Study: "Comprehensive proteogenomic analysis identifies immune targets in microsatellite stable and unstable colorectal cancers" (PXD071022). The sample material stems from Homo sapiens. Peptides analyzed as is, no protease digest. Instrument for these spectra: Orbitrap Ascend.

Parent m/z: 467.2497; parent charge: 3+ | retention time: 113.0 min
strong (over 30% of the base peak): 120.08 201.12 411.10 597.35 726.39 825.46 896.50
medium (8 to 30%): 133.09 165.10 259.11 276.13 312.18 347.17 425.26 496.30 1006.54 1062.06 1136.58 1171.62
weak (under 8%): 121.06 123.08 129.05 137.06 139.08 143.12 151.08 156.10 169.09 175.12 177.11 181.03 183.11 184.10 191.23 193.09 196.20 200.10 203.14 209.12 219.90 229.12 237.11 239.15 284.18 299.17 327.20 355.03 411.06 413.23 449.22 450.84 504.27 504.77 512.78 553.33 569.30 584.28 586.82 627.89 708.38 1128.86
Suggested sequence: DIFQAVETAIHR 99%
Modified residues: none; Formula: C62H98N18O19; Theoretical neutral mass: 1398.7256 Da; Cleavages seen: 10 of 11; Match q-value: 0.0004; Protein's organism: Homo sapiens
Assigned peaks: 120.08 (F immonium), 175.12 (y(1)), 200.10 (QA internal), 201.12 (a(2)), 229.12 (b(2)), 276.13 (FQ internal), 299.17 (y(5)++), 312.18 (y(2)), 347.17 (FQA internal), 413.23 (y(7)++), 425.26 (y(3)), 496.30 (y(4)), 512.78 (y(9)++), 597.35 (y(5)), 708.38 (y(6)-H2O), 726.39 (y(6)), 825.46 (y(7)), 896.50 (y(8)), 1006.54 (y(9)-H2O), 1171.62 (y(10))